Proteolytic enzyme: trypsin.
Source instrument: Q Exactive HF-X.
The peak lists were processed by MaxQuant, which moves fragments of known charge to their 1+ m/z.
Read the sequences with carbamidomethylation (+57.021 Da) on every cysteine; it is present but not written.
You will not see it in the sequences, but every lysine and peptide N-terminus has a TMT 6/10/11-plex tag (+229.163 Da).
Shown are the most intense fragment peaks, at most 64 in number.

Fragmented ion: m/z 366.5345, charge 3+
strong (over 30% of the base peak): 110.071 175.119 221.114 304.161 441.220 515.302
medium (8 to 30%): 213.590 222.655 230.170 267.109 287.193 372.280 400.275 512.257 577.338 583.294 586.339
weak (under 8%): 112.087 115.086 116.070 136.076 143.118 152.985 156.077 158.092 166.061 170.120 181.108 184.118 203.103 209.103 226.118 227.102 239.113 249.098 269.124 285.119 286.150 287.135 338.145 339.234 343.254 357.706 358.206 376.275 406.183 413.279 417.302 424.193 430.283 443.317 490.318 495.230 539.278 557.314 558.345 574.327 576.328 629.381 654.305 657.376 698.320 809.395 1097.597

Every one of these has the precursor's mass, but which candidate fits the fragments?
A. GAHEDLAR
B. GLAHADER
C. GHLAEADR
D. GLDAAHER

Choose D, GLDAAHER. A count of matched b and y ions gives 2 for A, 5 for B, 2 for C and 12 for D.

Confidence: 99%
Peak labels: 175.119 is y1, 304.161 is y2, 441.220 is y3, 221.114 is y3++, 512.257 is y4, 583.294 is y5, 698.320 is y6, 287.193 is b1, 400.275 is b2, 515.302 is b3, 586.339 is b4, 657.376 is b5, 158.092 is y1-NH3, 286.150 is y2-H2O, 287.135 is y2-NH3, 424.193 is y3-NH3, 495.230 is y4-NH3, 372.280 is a2, 558.345 is a4, 629.381 is a5, 181.108 is AH-CO internal, 209.103 is AH internal, 239.113 is HE-CO internal, 249.098 is HE-H2O internal, 267.109 is HE internal, 338.145 is AHE internal, 110.071 is immonium H, 112.087 is immonium R-NH3, 230.170 is whole tag